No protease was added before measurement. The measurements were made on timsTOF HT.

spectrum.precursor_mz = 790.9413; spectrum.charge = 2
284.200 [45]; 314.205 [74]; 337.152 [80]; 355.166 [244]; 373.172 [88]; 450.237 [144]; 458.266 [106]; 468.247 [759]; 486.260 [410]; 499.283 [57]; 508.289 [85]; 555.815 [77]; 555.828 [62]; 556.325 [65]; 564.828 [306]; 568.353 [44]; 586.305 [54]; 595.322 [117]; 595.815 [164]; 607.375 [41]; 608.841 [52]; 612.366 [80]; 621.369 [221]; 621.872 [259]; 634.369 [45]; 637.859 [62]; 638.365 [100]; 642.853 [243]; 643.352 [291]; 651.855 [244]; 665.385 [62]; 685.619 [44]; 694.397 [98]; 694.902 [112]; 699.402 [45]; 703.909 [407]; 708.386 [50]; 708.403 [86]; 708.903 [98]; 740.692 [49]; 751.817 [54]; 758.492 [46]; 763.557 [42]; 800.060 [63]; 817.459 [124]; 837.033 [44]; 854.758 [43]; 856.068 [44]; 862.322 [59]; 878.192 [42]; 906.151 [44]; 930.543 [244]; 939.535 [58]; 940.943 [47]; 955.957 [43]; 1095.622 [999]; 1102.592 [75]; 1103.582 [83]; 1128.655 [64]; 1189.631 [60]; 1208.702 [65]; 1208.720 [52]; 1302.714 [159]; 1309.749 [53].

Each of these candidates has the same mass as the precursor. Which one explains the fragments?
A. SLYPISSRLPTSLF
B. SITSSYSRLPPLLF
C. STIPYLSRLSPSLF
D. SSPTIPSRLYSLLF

Answer: D
In terms of matched b and y ions, the counts are 3 for A, 5 for B, 3 for C and 13 for D.

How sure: very high, 99%
Peak assignments:
355.166 → b4-H2O
373.172 → b4
458.266 → a5
468.247 → b5-H2O
486.260 → b5
586.305 → b11-H2O^2
595.322 → b11^2
642.853 → b12-H2O^2
643.352 → b12-NH3^2
651.855 → b12^2
694.902 → y12-H2O^2
699.402 → b13-H2O^2
703.909 → y12^2
708.403 → b13^2
708.903 → b13^2 M+1
939.535 → b9
1095.622 → y9
1102.592 → b10
1189.631 → b11
1208.702 → y10
1302.714 → b12
1309.749 → y11